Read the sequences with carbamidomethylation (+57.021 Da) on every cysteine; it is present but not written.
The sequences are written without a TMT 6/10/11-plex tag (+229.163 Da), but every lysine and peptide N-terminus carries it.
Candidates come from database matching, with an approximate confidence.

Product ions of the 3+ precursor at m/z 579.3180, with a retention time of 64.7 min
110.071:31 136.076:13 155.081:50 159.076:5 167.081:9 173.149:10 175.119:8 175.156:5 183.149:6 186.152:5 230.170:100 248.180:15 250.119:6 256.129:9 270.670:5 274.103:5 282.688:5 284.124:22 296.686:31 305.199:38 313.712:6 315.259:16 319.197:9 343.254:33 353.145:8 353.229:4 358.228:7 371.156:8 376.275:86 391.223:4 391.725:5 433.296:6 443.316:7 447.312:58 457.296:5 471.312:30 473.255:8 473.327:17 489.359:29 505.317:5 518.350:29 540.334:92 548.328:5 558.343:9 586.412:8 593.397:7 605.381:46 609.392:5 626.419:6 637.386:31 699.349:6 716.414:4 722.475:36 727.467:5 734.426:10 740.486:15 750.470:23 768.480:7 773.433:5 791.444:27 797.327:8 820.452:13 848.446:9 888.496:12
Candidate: LQS(ph)PLPGESAAK (99%)
Precursor mass error: -0.1 ppm
Bonds covered: 9 of 11
Protein's organism: Homo sapiens
Observed mass: 1734.932 Da
Marked peaks:
110.071 31 unassigned
136.076 13 unassigned
155.081 50 int(PG)
159.076 5 int(SA)
167.081 9 unassigned
173.149 10 unassigned
175.119 8 unassigned
175.156 5 unassigned
183.149 6 unassigned
186.152 5 unassigned
230.170 100 tag ion
248.180 15 unassigned
250.119 6 unassigned
256.129 9 unassigned
270.670 5 unassigned
274.103 5 int(GES)
282.688 5 unassigned
284.124 22 int(PGE)
296.686 31 unassigned
305.199 38 unassigned
313.712 6 unassigned
315.259 16 a1
319.197 9 unassigned
343.254 33 b1
353.145 8 unassigned
353.229 4 unassigned
358.228 7 unassigned
371.156 8 int(PGES)
376.275 86 y1
391.223 4 unassigned
391.725 5 unassigned
433.296 6 unassigned
443.316 7 a2
447.312 58 y2
457.296 5 unassigned
471.312 30 b2
473.255 8 unassigned
473.327 17 unassigned
489.359 29 unassigned
505.317 5 unassigned
518.350 29 y3
540.334 92 b3-H3PO4
548.328 5 unassigned
558.343 9 unassigned
586.412 8 unassigned
593.397 7 unassigned
605.381 46 y4
609.392 5 unassigned
626.419 6 unassigned
637.386 31 b4-H3PO4
699.349 6 unassigned
716.414 4 y5-H2O
722.475 36 unassigned
727.467 5 unassigned
734.426 10 y5
740.486 15 unassigned
750.470 23 b5-H3PO4
768.480 7 unassigned
773.433 5 y6-H2O
791.444 27 y6
797.327 8 unassigned
820.452 13 a5
848.446 9 b5
888.496 12 y7

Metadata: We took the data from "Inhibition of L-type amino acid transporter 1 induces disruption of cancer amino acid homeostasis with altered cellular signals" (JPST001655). The analysed material came from Homo sapiens. Conditions of this sample: material: biliary tract cancer cells; strain: KKU-100; time: 15 min; extract: Fe(III)-IMAC phosphopeptide enrichment. Proteolysis was carried out with trypsin. The peptides were measured on Q Exactive.